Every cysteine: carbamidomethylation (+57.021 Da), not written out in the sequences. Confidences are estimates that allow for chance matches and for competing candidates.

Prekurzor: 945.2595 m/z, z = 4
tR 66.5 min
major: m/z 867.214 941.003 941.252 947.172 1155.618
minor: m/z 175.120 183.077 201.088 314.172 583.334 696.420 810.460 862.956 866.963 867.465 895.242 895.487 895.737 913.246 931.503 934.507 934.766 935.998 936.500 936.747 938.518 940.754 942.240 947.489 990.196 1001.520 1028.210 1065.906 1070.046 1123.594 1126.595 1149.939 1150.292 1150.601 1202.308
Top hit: EALPGSGQARFSVLLLHGIRFSSETWQNLGTLHR
Match confidence: 0.90
Elemental formula: C169H265N51O48 | Explained intensity: 62% | Bond coverage: 10 of 33
Assignments:
- 175.120: y1
- 183.077: b2-H2O
- 201.088: b2
- 314.172: b3
- 583.334: y5
- 696.420: y6
- 810.460: y7
- 866.963: y31++++
- 867.214: y31++++ isotope
- 867.465: y31++++ 2nd isotope
- 895.242: y32++++
- 895.487: y32++++ isotope
- 895.737: y32++++ 2nd isotope
- 938.518: y8
- 940.754: parent-H2O++++
- 941.003: parent-NH3++++
- 941.252: parent-NH3++++ isotope
- 947.489: b26+++
- 990.196: b27+++
- 1001.520: y17++
- 1028.210: b28+++
- 1065.906: b29+++
- 1070.046: y18++
- 1126.595: y19++
- 1155.618: y31+++

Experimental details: The specimen is from Homo sapiens. The proteins underwent trypsin digestion. Fragmentation | HCD.